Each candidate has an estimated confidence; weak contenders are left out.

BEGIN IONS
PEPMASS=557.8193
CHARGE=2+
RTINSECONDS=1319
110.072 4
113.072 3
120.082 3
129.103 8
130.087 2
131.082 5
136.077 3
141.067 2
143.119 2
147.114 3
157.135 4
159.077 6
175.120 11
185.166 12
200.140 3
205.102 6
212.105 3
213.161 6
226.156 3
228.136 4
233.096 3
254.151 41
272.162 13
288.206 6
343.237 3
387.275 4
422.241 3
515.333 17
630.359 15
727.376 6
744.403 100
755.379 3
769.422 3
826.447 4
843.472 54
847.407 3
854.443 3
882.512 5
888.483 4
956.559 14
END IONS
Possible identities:
1. GTLVNDQVLR, probability 0.99
Mods: none
Molecular formula: C47H83N15O16
Calculated mass: 1113.6142 Da
Share of listed intensity explained: 82%
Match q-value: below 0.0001
Source protein: Nicotinate-nucleotide--dimethylbenzimidazole phosphoribosyltransferase (cobT, A0A1M6EZJ1)
Order taken from the database: G1-T2
Peak labels:
131.082  a(2)
141.067  b(2)-H2O
159.077  b(2)
175.120  y(1)
185.166  internal LV-CO
200.140  internal QV-CO
213.161  internal LV
228.136  internal QV
254.151  b(3)-H2O
272.162  b(3)
288.206  y(2)
387.275  y(3)
422.241  y(7)^2
515.333  y(4)
630.359  y(5)
727.376  y(6)-NH3
744.403  y(6)
826.447  y(7)-NH3
843.472  y(7)
956.559  y(8)

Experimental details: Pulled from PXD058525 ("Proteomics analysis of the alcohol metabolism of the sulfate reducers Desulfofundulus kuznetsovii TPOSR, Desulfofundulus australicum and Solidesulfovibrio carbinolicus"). Conditions of this sample: material: cells; genotype: wild type; treatment: electron donor: methanol; dose: 20 mM; medium: sulfate basal medium with cobalt and vitamin B12; time: mid-exponential phase. Digestion: trypsin. Mass spectrometer Orbitrap Exploris 480, fragmentation HCD.